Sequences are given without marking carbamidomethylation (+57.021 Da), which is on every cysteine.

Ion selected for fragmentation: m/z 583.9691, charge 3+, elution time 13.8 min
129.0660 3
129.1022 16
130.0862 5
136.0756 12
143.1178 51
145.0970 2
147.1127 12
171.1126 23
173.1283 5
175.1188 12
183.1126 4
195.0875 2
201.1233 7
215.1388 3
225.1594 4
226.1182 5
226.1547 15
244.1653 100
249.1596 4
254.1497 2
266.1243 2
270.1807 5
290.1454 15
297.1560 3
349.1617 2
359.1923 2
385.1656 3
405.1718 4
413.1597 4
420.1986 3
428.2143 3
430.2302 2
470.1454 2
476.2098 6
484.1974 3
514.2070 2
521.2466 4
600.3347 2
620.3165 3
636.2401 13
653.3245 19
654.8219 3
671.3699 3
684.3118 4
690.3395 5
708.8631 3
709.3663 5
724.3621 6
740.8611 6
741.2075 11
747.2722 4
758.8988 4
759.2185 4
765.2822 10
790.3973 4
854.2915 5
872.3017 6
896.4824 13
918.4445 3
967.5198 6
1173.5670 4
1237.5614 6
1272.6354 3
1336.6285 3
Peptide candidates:
1. GIVTAM[Oxidation]GHAPQAGLADPK - confident, 99%
Mods: oxidation on M6 | Molecular formula: C75H124N22O24S | Calculated monoisotopic mass: 1748.8880 Da | Mass error: -1.4 ppm | Explained intensity: 62% | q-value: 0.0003 | Observed mass: 1748.885 Da
Labelled peaks:
ion	m/z
y2	244.17
a2	143.12
b2	171.11
y1-H2O	129.10
y2-H2O	226.15
y9	896.48
y1	147.11
internal-VT	201.12
y10	967.52
y15 2+	740.86
b3	270.18
internal-VT-CO	173.13
y15-CH4SO 2+ M+1	709.37
y1-NH3	130.09
internal-PQ	226.12
y14 2+	690.34
y16 2+	790.40
internal-VT-H2O	183.11
internal-AM[Oxidation]GH	413.16
y7	671.37
y15-CH4SO 2+	708.86
internal-AG	129.07
y13 2+	654.82
internal-APQ	297.16
y6	600.33
y4	430.23
internal-GHA	266.12
internal-GH	195.09
y3	359.19

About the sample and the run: Digestion was done with trypsin. Measured on Q Exactive (HCD).